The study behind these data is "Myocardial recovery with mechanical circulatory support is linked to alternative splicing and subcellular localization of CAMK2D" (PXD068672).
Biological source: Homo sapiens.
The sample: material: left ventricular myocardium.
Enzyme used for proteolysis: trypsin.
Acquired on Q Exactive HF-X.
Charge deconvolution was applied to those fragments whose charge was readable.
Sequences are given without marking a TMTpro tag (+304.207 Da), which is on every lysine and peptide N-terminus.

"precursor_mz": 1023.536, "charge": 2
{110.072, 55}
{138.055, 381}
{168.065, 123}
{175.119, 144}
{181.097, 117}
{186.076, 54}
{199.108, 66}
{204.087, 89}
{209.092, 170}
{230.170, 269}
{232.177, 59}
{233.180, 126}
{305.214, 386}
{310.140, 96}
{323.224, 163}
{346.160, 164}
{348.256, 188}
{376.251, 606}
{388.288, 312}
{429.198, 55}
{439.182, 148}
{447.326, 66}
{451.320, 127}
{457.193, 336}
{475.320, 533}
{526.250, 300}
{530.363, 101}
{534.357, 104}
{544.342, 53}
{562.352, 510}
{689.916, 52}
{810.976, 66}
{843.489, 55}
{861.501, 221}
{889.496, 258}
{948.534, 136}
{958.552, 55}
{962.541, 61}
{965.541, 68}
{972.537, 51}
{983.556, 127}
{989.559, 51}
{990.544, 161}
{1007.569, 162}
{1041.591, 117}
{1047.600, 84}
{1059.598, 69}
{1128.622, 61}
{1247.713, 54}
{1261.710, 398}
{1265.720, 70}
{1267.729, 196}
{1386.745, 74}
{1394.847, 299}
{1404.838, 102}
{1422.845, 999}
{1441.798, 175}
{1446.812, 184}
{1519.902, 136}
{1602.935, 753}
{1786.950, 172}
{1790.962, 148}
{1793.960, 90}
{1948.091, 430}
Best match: AVSPTETKPT(ph)PTE
Probability correct: 95%
Chemical formula: C74[13C]14H147N16[15N]4O32P
Intensity explained: 53%
Backbone bonds with an ion: 8 of 12
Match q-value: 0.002
Protein match: Titin (TTN, Q8WZ42)
Position in protein: 33622-33634
Organism: Homo sapiens
Measured neutral mass: 2045.057 Da
Peak annotations: {"int(PT-H2O)": 181.10, "int(PT)": 199.11, "tag ion": 305.21, "y3": 346.16, "a1": 348.26, "b1": 376.25, "y4-H3PO4": 429.20, "a2": 447.33, "b2": 475.32, "y5-H3PO4": 526.25, "int(KP)": 530.36, "a3": 534.36, "b3-H2O": 544.34, "b3": 562.35, "a6": 861.50, "b6": 889.50, "y6-H3PO4": 958.55, "b7-H2O": 972.54, "b7": 990.54, "y7-H3PO4": 1059.60, "y10-H3PO4": 1386.75, "a8": 1394.85, "b8-H2O": 1404.84, "b8": 1422.85, "b9": 1519.90, "b10-H3PO4": 1602.94}